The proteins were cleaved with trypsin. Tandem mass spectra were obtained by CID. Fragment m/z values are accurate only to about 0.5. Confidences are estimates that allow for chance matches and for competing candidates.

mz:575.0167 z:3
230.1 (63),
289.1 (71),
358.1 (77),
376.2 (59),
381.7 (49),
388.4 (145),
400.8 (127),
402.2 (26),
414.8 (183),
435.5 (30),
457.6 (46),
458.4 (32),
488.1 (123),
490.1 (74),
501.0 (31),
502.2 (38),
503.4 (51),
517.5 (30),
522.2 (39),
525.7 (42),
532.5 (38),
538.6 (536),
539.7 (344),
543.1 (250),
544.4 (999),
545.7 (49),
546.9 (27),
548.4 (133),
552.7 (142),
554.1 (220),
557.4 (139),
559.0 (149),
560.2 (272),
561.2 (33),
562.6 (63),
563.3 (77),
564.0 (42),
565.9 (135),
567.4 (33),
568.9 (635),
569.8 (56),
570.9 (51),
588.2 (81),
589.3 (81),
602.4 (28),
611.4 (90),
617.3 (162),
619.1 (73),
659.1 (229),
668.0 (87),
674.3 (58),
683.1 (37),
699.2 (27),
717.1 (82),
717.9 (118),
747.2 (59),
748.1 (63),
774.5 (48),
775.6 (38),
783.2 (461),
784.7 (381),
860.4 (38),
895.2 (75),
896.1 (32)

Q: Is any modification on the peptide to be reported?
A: Yes, it carries a TMT 6/10/11-plex tag on the N-terminus, a TMT 6/10/11-plex tag on K1 and a TMT 6/10/11-plex tag on K8.

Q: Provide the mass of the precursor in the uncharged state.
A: It comes to 1722.028 Da, via (m/z − 1.00728) × 3.

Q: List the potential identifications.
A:
* (tmt)-K(tmt)QIFEENK(tmt) (99%)

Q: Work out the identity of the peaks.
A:
376.2 y1
568.9 y7++
414.8 b3++
488.1 b4++
552.7 b5++
617.3 b6++